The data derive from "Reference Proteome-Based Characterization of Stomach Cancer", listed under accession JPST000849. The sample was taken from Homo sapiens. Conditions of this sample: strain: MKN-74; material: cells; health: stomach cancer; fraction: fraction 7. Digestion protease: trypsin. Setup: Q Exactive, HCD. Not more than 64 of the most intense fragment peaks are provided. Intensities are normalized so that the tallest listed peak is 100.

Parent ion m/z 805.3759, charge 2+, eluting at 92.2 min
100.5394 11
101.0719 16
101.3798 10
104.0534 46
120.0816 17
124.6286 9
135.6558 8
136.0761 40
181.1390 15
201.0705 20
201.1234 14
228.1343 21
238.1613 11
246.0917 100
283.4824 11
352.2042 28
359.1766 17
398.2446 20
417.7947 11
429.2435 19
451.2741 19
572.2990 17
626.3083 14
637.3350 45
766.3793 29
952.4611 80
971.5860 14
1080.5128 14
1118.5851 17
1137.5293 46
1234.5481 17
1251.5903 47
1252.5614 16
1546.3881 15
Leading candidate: MNINGQWEGEVNGR[Label:13C(6)]
Match confidence: almost certain
Close rivals: n/a
Formula: C60[13C]6H102N22O23S
Calculated monoisotopic mass: 1608.7410 Da
Precursor mass error: -2.3 ppm
Backbone bonds with an ion: 11 of 13
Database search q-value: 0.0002
Protein: Crk-like protein (CRKL, P46109)
Taxon: Homo sapiens
Precursor neutral mass: 1608.737 Da
What each peak is: y(1) (181.1390) | y(2) (238.1613) | y(3) (352.2042) | y(4) (451.2741) | y(6) (637.3350) | y(7) (766.3793) | y(8) (952.4611) | y(9) (1080.5128) | y(10) (1137.5293) | y(11) (1251.5903) | b(2) (246.0917) | b(3) (359.1766) | y(11)-NH3 (1234.5481) | NI internal (228.1343) | imm(Q) (101.0719) | imm(M) (104.0534)